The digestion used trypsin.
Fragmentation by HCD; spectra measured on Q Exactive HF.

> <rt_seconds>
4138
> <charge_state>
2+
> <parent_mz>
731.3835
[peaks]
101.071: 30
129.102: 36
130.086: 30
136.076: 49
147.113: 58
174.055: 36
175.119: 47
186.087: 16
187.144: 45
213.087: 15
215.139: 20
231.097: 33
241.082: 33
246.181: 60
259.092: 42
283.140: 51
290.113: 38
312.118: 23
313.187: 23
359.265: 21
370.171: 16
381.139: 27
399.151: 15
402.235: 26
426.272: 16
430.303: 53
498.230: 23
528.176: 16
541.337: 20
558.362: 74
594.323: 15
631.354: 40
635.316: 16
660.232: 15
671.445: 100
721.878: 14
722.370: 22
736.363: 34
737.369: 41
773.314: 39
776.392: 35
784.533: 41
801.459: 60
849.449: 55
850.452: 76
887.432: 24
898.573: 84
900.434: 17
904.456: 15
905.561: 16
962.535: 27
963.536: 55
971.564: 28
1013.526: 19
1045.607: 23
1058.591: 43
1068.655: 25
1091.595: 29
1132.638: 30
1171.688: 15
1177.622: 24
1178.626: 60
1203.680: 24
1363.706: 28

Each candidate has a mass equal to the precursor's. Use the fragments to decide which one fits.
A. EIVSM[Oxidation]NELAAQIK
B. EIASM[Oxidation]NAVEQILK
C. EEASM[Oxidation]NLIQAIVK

C, i.e. EEASM[Oxidation]NLIQAIVK. How many b and y ions match? 1 for A, 1 for B and 12 for C.

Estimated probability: 99%
Peak identities: 101.07 -> imm. Q; 129.10 -> y1-H2O+; 130.09 -> y1-NH3+; 147.11 -> y1+; 231.10 -> a2+; 241.08 -> b2-H2O+; 246.18 -> y2+; 259.09 -> b2+; 312.12 -> b3-H2O+; 313.19 -> internal IQA; 359.27 -> y3+; 399.15 -> b4-H2O+; 426.27 -> internal LIQA; 430.30 -> y4+; 541.34 -> y5-NH3+; 558.36 -> y5+; 660.23 -> b6-H2O+; 671.45 -> y6+; 773.31 -> b7-H2O+; 784.53 -> y7+; 898.57 -> y8+; 1045.61 -> y9+; 1132.64 -> y10+; 1203.68 -> y11+